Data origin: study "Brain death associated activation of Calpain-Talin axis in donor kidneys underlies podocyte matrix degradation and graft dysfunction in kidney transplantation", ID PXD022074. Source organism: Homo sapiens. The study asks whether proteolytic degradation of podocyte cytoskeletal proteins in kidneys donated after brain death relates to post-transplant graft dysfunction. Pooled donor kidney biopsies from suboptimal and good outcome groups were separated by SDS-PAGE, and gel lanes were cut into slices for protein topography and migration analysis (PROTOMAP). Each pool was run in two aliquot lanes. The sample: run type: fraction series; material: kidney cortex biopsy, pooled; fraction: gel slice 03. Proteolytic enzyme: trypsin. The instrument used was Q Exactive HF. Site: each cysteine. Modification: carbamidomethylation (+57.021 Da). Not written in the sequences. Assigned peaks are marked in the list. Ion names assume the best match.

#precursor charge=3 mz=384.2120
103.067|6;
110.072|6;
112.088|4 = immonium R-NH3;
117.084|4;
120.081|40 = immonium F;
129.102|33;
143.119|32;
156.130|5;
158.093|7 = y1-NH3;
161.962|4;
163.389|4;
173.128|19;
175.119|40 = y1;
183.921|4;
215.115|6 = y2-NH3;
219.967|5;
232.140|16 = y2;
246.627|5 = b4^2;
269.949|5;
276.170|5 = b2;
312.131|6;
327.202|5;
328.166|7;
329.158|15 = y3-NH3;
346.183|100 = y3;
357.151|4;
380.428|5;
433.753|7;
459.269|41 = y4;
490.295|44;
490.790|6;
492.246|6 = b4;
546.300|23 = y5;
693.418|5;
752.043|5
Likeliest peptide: FKTDLSINGR, 98%
Modifications: none; Monoisotopic mass: 1149.6142 Da; Error: -0.0 ppm; Share of listed intensity explained: 58%; Bonds covered: 7 of 9; Protein match: Cubilin (CUBN, O60494); Location: 1488-1497; Measured neutral mass: 1149.614 Da; Order not shown by the fragments: F1-K2, T3-D4